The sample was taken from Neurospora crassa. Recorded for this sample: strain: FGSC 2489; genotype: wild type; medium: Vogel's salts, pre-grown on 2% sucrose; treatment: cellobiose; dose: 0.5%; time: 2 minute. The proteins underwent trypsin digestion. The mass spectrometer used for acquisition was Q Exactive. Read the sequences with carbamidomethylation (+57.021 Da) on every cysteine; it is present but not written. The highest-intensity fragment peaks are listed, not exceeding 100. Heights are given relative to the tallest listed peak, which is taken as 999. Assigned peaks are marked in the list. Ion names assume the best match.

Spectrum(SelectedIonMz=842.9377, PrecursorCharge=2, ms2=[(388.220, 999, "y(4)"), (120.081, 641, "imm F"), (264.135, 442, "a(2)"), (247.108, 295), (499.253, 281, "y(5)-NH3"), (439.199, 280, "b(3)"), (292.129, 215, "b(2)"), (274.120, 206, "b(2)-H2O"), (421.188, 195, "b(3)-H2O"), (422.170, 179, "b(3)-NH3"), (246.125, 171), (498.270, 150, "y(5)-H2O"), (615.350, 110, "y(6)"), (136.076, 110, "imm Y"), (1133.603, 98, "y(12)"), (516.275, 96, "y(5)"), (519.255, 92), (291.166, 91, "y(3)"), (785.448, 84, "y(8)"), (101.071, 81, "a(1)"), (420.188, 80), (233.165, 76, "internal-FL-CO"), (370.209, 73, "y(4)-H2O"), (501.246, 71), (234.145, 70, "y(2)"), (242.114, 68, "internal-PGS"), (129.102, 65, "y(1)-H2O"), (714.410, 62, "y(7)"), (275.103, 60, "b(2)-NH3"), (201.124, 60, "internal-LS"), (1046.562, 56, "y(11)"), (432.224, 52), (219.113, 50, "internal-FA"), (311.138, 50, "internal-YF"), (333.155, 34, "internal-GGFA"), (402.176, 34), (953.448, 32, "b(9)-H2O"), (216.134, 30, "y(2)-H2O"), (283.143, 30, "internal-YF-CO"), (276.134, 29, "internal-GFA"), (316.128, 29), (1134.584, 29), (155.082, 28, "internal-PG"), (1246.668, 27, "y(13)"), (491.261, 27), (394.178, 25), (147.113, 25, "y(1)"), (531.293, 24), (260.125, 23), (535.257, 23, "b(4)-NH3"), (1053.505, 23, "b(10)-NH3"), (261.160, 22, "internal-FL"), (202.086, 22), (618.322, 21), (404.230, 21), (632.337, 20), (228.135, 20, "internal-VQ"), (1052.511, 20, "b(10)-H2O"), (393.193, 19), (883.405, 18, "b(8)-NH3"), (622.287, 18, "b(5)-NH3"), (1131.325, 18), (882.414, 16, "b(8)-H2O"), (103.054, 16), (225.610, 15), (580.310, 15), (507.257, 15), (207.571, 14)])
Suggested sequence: QYFLSGGFAVVQPGSK, probability 0.99
Modifications: none
Formula: C79H117N19O22
Calculated monoisotopic mass: 1683.8621 Da
Error: -0.7 ppm
Intensity explained: 82%
Cleavages seen: 12 of 15
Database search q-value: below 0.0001
Stretches of unproven order: Q1-Y2, G6-F8